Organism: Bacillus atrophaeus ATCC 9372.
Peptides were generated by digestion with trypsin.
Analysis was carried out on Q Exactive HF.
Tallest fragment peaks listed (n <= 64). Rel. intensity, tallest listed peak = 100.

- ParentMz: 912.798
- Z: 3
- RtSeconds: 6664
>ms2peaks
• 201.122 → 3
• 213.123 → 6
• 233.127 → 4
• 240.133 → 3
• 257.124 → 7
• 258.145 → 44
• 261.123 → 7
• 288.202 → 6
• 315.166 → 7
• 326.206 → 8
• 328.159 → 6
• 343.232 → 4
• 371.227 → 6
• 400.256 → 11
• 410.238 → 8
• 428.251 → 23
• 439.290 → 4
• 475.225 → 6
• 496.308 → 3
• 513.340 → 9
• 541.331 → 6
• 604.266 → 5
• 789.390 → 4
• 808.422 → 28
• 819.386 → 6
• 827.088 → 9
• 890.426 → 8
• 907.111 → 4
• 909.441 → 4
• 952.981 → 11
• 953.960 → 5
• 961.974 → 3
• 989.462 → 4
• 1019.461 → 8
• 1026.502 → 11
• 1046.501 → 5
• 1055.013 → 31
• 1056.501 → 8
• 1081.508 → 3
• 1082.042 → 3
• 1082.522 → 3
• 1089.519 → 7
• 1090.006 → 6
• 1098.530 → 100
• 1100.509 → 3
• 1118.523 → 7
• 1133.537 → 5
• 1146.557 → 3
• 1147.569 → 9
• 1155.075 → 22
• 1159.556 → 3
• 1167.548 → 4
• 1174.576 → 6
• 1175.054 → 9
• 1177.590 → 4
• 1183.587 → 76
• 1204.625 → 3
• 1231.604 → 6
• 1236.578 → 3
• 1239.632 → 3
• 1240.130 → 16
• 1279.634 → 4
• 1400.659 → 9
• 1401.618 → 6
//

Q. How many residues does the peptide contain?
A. Residues: 26.

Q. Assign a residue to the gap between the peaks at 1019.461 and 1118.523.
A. Taking the difference yields 99.062, in agreement with valine (V), residue mass 99.068.

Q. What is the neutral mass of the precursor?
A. 2735.372 Da, obtained as 3 × (m/z − 1.00728).

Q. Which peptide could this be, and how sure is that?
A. SGLLGISGFSSDLRDIVEASKEGNER, 99%

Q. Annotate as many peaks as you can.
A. 201.122 internal-IS, 240.133 b3-18, 258.145 b3, 315.166 internal-KEG, 343.232 a4, 371.227 b4, 400.256 a5, 410.238 b5-18, 428.251 b5, 475.225 y4, 513.340 a6, 541.331 b6, 604.266 y5, 808.422 y14^2+, 819.386 y7, 827.088 y23^3+, 890.426 y8, 907.111 p-17^3+, 909.441 y16^2+, 952.981 y17^2+, 1019.461 y9, 1026.502 y18^2+, 1046.501 y19-17^2+, 1055.013 y19^2+, 1089.519 y20-18^2+, 1090.006 y20-17^2+, 1098.530 y20^2+, 1118.523 y10, 1146.557 y21-17^2+, 1155.075 y21^2+, 1174.576 y22-18^2+, 1175.054 y22-17^2+, 1183.587 y22^2+, 1231.604 y11, 1240.130 y23^2+